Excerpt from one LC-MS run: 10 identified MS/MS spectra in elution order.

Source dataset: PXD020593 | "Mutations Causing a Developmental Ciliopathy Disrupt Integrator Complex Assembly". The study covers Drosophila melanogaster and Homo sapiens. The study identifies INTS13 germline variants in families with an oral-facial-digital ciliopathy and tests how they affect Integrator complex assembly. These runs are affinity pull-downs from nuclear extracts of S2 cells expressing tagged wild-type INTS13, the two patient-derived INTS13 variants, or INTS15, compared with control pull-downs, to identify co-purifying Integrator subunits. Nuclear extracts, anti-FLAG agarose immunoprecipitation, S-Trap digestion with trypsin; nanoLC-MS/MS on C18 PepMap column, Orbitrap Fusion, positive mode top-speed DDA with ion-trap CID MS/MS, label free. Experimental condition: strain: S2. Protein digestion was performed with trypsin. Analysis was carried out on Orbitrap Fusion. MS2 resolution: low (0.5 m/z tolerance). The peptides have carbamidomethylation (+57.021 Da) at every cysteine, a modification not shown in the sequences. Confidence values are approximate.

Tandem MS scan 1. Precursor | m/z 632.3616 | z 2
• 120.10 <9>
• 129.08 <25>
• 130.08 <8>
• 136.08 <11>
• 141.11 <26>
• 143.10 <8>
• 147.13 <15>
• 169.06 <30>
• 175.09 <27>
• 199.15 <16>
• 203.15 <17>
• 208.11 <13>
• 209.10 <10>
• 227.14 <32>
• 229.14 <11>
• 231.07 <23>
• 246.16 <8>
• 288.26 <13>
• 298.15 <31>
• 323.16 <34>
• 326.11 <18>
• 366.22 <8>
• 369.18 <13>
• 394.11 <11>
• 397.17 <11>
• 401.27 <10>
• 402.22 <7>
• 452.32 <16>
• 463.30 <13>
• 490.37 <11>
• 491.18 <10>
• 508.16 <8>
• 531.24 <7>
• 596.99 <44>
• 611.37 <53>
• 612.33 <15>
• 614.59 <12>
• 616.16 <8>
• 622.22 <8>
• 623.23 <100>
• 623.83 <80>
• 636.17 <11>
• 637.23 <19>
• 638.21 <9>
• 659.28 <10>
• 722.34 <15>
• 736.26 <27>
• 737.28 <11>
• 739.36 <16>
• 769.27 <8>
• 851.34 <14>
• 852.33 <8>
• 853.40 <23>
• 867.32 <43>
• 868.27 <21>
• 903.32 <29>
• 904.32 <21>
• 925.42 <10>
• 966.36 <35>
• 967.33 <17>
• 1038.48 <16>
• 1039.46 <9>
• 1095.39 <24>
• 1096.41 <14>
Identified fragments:
  175.09 y1 +R
  288.26 y2 +L
  401.27 y3 +L
  611.37 y5 +PL
  739.36 y6 +Q
  853.40 y7 +N
  1038.48 y9 +NA
  208.11 b2-H2O
  323.16 b3-NH3
  394.11 b4-NH3
  508.16 b5-NH3
  636.17 b6-NH3
  722.34 y6-NH3 or a7
  623.23 prec-H2O++
  612.33 y5 iso1
  1039.46 y9 iso1
Top hit: QPNANQPLLLR
Confidence: 0.99
Next best: none
PTMs: none; Share of listed intensity explained: 30%; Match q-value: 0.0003

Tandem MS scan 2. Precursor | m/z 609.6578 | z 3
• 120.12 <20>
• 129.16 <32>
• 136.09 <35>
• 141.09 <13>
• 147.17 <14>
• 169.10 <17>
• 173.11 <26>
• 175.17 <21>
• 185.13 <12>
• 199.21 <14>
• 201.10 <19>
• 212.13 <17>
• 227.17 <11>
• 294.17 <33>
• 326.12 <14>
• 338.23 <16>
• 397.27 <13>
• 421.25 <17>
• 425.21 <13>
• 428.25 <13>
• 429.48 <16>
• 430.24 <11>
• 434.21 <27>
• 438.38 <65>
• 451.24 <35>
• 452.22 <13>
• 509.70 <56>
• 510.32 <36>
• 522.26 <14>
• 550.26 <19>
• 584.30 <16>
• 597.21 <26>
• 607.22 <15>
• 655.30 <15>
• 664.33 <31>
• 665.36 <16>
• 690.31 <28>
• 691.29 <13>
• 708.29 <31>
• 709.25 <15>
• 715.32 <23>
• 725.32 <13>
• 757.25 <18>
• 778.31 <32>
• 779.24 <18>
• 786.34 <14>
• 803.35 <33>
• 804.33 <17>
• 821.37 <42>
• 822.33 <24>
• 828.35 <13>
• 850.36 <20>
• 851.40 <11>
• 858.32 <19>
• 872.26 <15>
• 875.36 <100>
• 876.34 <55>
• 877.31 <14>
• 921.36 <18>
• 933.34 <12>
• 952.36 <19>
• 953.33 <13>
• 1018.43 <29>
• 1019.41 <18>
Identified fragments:
  175.17 y1 +R
  338.23 y2 +Y
  451.24 y3 +I
  550.26 y4 +V
  664.33 y5 +N
  778.31 y6 +N
  875.36 y7 +P
  438.38 y7++
  185.13 b2 +AL
  421.25 b4 +VH
  607.22 b6 +GE
  708.29 b7 +T
  821.37 b8 +L
  952.36 b9 +M
  434.21 y3-NH3
  690.31 b7-H2O
  803.35 b8-H2O
  136.09 Imm-Y
  452.22 y3 iso1
  665.36 y5 iso1
  691.29 b7-H2O iso1
  709.25 b7 iso1
  779.24 y6 iso1
  804.33 b8-H2O iso1
  822.33 b8 iso1
  876.34 y7 iso1
  953.33 b9 iso1
Top hit: ALVHGETLMPNNVIYR
Confidence: 0.99
Next best: none
PTMs: none; Share of listed intensity explained: 52%; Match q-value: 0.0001

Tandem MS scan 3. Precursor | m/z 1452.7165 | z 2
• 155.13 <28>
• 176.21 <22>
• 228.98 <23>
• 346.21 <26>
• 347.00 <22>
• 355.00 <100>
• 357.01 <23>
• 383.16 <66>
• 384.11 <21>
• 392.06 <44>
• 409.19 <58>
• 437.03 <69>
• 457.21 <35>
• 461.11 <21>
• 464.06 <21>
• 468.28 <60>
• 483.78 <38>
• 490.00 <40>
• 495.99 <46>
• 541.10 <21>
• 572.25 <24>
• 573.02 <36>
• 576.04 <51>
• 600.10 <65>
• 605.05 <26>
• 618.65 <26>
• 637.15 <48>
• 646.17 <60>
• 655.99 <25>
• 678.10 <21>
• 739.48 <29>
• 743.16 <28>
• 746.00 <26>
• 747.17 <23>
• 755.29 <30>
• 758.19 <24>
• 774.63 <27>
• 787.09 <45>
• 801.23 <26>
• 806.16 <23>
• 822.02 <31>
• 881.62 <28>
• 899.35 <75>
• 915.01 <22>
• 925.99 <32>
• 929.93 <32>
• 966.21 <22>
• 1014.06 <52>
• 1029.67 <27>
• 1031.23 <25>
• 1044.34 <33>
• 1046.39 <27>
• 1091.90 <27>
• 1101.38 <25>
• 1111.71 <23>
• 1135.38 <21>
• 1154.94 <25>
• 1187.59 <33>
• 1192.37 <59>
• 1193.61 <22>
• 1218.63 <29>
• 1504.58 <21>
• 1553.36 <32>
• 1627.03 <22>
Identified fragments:
  409.19 y3 +YVK
  637.15 y5 +NN
  966.21 y8 +VMV
  1192.37 y10 +PE
  1504.58 y13 +LKA
  228.98 b2 +ID
  437.03 b4 +AH
  600.10 b5 +Y
  899.35 b7 +WL
  392.06 y3-NH3
  758.19 a6
Top hit: IDAHYWLEEGDALKAPEVMVNNYVK
Confidence: 0.90
Next best: none
PTMs: none; Share of listed intensity explained: 23%; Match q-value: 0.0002

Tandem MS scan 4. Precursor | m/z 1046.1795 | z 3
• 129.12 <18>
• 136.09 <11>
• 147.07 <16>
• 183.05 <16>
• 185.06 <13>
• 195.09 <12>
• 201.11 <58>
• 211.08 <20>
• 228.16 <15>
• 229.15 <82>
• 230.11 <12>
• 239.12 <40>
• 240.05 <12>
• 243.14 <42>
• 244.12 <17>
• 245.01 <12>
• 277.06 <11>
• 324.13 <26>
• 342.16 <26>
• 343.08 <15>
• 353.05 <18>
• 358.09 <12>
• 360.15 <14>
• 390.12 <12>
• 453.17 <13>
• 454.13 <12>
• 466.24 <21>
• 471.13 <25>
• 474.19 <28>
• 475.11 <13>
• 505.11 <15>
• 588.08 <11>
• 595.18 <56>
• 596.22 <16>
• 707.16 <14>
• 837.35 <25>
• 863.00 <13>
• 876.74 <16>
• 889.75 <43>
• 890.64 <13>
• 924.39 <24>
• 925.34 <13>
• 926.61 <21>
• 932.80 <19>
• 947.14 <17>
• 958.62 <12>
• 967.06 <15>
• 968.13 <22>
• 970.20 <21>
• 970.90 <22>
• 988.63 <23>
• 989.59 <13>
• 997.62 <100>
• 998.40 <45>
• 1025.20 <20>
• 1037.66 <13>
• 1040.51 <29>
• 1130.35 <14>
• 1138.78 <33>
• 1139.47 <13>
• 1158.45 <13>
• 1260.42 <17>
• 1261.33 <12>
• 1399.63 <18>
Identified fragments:
  147.07 y1 +K
  360.15 y3 +NV
  474.19 y4 +N
  837.35 y7 +HLI
  924.39 y8 +S
  1037.66 y9 +L
  1025.20 y18++
  1138.78 y20++ +NI
  1260.42 y23++ +GGE
  889.75 y24+++ +F
  970.20 y26+++ +IE
  229.15 b2 +EV
  342.16 b3 +I
  471.13 b4 +E
  997.62 b27+++
  129.12 y1-H2O
  211.08 b2-H2O
  324.13 b3-H2O
  453.17 b4-H2O
  201.11 a2
  136.09 Imm-Y
  925.34 y8 iso1
Top hit: EVIEFGGENIDFDKDGYNGLSHLINNVK
Confidence: 0.90
Next best: none
PTMs: none; Share of listed intensity explained: 46%; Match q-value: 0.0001

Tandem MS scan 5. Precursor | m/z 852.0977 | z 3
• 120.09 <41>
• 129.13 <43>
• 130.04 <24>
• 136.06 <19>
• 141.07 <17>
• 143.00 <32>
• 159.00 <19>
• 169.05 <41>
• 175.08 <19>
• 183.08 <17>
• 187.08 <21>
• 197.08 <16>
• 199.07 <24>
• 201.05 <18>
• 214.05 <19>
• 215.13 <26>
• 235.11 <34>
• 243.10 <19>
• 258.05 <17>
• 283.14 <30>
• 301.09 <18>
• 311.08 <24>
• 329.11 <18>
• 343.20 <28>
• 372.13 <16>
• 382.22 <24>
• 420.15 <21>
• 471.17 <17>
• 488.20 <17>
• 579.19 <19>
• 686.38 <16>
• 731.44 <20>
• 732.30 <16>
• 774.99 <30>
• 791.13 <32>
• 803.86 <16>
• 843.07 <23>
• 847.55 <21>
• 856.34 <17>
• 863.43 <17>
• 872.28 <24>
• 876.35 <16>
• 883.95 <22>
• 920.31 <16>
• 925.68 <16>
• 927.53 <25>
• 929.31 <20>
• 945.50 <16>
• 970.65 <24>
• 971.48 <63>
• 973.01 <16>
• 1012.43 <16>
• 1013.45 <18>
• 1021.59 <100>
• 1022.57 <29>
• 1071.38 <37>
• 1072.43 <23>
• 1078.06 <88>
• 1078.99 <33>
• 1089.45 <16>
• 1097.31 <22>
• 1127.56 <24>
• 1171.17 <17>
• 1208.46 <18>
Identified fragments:
  175.08 y1 +R
  579.19 y5
  1071.38 y9
  1208.46 y10 +H
  791.13 y13++ +CVL
  847.55 y14++ +I
  927.53 y15++ +C
  1021.59 y17++ +TS
  1078.06 y18++ +L
  1127.56 y19++ +V
  1171.17 y20++ +S
  143.00 b2 +AA
  214.05 b3 +A
  301.09 b4 +S
  283.14 b4-H2O
  382.22 b5-H2O
  120.09 Imm-F
  136.06 Imm-Y
  1072.43 y9 iso1
Top hit: AAASVLTSCICVLHSEYIFLGSR
Confidence: 0.99
Next best: none
PTMs: only the fixed ones; Share of listed intensity explained: 38%; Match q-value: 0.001

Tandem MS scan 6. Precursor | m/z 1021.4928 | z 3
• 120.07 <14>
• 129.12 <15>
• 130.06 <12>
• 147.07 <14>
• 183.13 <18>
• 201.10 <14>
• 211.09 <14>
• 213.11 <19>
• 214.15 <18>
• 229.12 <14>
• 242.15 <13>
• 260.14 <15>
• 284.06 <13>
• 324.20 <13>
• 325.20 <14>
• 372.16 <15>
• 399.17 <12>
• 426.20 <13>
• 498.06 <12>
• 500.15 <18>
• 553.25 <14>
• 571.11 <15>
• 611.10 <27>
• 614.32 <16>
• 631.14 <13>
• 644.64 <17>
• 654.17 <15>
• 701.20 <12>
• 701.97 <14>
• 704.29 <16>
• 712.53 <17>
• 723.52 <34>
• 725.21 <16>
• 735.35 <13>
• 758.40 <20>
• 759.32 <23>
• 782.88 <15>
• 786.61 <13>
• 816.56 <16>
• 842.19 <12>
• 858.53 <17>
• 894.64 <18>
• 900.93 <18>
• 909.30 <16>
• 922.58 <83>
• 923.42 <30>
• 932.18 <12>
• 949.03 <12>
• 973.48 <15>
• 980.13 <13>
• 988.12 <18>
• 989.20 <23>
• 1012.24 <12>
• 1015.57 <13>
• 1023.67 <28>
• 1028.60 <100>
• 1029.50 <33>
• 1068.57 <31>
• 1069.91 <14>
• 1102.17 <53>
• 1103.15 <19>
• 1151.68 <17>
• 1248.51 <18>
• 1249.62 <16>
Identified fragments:
  147.07 y1 +K
  260.14 y2 +I
  973.48 y8
  723.52 y12++
  816.56 y14++ +GE
  922.58 y16++ +PD
  980.13 y17++ +D
  1028.60 y18++ +P
  1102.17 y19++ +F
  1151.68 y20++ +V
  949.03 y28+++
  129.12 y1-H2O
  242.15 y2-H2O
  614.32 y5-NH3
  201.10 b2-H2O
  372.16 b5-H2O
  500.15 b7-H2O
  1015.57 prec-H2O+++
  120.07 Imm-F
Top hit: SMGGGAGAGDVFPDPDGEPVEFKITEEIIK
Confidence: 0.90
Next best: none
PTMs: none; Share of listed intensity explained: 39%; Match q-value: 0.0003

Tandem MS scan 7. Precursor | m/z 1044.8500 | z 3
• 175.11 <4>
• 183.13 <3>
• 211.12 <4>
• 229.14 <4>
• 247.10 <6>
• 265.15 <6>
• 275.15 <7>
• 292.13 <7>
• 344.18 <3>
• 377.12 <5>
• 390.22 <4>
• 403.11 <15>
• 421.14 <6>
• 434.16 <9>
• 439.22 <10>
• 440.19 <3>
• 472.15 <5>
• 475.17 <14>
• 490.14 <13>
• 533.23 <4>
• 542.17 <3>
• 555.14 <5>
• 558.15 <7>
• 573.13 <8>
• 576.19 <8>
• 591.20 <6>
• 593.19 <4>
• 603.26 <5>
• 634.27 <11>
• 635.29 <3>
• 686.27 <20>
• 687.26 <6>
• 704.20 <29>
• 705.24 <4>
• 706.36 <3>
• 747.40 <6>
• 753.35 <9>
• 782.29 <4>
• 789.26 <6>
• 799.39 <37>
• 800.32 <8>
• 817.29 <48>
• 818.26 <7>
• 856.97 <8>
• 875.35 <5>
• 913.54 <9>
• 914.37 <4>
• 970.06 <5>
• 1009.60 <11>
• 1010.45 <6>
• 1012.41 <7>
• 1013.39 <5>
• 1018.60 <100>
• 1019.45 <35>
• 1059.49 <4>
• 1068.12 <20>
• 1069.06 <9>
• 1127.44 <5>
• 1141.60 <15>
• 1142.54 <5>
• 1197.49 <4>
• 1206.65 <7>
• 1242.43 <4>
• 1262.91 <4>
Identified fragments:
  175.11 y1 +R
  434.16 y3 +CV
  533.23 y4 +V
  634.27 y5 +T
  747.40 y6 +I
  875.35 y7 +Q
  1012.41 y8 +H
  1127.44 y9 +D
  1242.43 y10 +D
  799.39 y14++
  856.97 y15++ +D
  913.54 y16++ +L
  970.06 y17++ +L
  1018.60 y18++ +P
  1068.12 y19++ +V
  1141.60 y20++ +F
  421.14 b3 +EYQ
  1009.60 y18-H2O++
  275.15 b2-H2O
  403.11 b3-H2O
  490.14 b4-H2O
  591.20 b5-H2O
  704.20 b6-H2O
  265.15 a2
  635.29 y5 iso1
  1013.39 y8 iso1
Top hit: EYQSTLEFVPLLDGQAVDDHQITVCVR
Confidence: 0.99
Next best: none
PTMs: only the fixed ones; Share of listed intensity explained: 54%; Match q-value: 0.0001

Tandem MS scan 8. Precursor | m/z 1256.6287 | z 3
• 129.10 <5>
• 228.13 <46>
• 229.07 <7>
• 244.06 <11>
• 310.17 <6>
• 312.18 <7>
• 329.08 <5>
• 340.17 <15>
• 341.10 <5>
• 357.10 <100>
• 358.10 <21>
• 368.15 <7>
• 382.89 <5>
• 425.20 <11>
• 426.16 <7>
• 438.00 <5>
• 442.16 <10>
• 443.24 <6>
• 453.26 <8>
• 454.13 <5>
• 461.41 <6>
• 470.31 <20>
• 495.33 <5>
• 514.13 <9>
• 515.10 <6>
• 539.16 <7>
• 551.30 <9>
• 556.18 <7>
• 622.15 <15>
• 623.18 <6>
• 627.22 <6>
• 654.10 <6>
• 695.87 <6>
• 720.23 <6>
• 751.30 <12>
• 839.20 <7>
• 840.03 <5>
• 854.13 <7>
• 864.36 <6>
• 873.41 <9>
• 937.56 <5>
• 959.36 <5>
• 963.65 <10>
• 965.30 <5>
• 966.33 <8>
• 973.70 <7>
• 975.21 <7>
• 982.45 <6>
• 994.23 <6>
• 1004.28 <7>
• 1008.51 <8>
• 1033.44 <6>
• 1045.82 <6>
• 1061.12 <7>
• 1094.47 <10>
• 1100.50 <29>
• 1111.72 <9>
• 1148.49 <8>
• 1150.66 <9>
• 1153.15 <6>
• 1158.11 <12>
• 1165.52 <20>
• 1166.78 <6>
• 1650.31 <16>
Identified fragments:
  310.17 y2 +YK
  551.30 y4 +LQ
  622.15 y5 +A
  751.30 y6 +E
  864.36 y7 +L
  1094.47 y9 +ET
  1165.52 y10 +A
  1650.31 y29++
  1100.50 y29+++
  228.13 b2 +LN
  357.10 b3 +E
  470.31 b4 +I
  129.10 y1-H2O
  1148.49 y10-NH3
  340.17 b3-NH3
  453.26 b4-NH3
  966.33 b9-NH3
  329.08 a3
  442.16 a4
  358.10 b3 iso1
  623.18 y5 iso1
Top hit: LNEIPGETEPQAPLKELNEEELEAETLEALQYK
Confidence: 0.90
Next best: none
PTMs: none; Share of listed intensity explained: 56%; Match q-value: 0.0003

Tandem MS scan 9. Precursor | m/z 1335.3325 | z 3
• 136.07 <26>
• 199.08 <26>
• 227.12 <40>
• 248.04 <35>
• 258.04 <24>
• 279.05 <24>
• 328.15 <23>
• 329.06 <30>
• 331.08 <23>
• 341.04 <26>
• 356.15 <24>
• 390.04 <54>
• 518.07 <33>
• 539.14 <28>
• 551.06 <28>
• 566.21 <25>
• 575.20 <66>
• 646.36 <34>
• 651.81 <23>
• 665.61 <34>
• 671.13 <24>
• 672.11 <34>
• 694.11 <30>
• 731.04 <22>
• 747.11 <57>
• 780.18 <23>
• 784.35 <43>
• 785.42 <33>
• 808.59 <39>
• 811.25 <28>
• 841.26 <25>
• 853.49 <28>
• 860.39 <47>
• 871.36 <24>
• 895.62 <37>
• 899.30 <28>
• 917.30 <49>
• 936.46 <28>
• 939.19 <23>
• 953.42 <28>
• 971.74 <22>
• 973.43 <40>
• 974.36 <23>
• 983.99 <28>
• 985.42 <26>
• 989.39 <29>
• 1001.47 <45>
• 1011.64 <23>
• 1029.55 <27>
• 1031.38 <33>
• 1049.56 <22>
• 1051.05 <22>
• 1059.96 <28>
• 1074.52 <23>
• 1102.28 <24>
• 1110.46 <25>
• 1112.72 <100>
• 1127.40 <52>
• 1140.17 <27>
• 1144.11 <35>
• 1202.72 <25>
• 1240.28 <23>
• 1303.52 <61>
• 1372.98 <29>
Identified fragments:
  248.04 y2 +TK
  390.04 y4 +AA
  518.07 y6 +GA
  575.20 y7 +G
  646.36 y8 +A
  747.11 y9 +T
  860.39 y10 +L
  973.43 y11 +L
  1074.52 y12 +T
  651.81 y14++ +PM
  808.59 y17++ +SPE
  917.30 y19++ +SM
  1031.38 y22++ +GLG
  1240.28 y26++
  671.13 b6
  784.35 b7 +I
  1001.47 b19++
  974.36 y11 iso1
Top hit: KLTDNVINIQAISDSSDEGLGSMSPEPMTLLTAGGAAATK
Confidence: 0.90
Next best: none
PTMs: none; Share of listed intensity explained: 33%; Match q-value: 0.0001

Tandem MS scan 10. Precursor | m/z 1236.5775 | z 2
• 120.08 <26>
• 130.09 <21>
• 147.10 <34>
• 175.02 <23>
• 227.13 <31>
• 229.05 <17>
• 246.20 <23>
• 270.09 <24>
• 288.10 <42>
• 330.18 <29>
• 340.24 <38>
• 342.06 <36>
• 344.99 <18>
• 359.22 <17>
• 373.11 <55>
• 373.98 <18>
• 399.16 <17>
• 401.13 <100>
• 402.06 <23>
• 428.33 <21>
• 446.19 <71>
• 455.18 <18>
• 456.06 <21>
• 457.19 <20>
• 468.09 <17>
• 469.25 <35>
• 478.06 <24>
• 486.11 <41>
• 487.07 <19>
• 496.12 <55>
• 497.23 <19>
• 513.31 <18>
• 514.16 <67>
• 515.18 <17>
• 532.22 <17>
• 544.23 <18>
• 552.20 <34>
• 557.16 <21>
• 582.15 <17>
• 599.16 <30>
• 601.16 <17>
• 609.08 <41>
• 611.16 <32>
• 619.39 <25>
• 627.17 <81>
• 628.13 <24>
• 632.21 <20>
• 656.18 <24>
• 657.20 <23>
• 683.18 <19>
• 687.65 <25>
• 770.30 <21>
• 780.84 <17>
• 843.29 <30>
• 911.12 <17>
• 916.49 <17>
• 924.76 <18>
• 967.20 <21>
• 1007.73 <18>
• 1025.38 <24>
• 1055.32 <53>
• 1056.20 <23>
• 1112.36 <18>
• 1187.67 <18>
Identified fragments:
  147.10 y1 +K
  246.20 y2 +V
  359.22 y3 +I
  446.19 y4 +S
  632.21 y5 +W
  1025.38 y8 +DDY
  1112.36 y9 +S
  288.10 b3 +ATD
  401.13 b4 +L
  514.16 b5 +L
  627.17 b6 +L
  130.09 y1-NH3
  229.05 y2-NH3
  270.09 b3-H2O
  496.12 b5-H2O
  1055.32 b10-H2O
  373.11 a4
  599.16 a6
  916.49 a9
  402.06 b4 iso1
  497.23 b5-H2O iso1
  515.18 b5 iso1
  628.13 b6 iso1
  1056.20 b10-H2O iso1
Top hit: ATDLLLMGEEASESDDYWSIVK
Confidence: 0.99
Next best: none
PTMs: none; Share of listed intensity explained: 48%; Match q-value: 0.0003